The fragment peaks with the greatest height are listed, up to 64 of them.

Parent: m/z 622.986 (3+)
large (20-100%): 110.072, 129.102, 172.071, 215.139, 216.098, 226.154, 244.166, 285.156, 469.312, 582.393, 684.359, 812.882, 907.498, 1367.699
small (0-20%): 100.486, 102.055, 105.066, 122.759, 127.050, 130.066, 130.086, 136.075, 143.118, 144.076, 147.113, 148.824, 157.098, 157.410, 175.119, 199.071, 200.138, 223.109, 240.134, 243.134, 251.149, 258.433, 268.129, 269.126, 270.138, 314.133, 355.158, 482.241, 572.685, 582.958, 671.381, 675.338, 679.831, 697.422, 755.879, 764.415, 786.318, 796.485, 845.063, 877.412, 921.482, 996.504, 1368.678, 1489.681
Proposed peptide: NGLSQPSEEEVDIPKPK
Estimated confidence: 99%
Alternative assignments: n/a
Modified residues: none
Chemical formula: C80H131N21O30
Monoisotopic mass: 1865.9371 Da
Protein's organism: Mus musculus
Neutral mass: 1865.936 Da
Peak assignments: 147.113: y1; 244.166: y2; 469.312: y4; 582.393: y5; 697.422: y6; 796.485: y7; 1367.699: y12; 684.359: y12++; 172.071: b2; 285.156: b3; 129.102: y1-H2O; 130.086: y1-NH3; 226.154: y2-H2O; 268.129: b3-NH3; 355.158: b4-NH3; 482.241: b5-H2O; 144.076: a2; 216.098: int. SQ; 314.133: int. PSE; 102.055: imm. E

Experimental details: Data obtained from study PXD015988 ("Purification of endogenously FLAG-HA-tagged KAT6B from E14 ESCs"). The sample originates from Mus musculus. The peptides result from digestion with trypsin. Fragmentation by HCD; spectra measured on Orbitrap Fusion Lumos.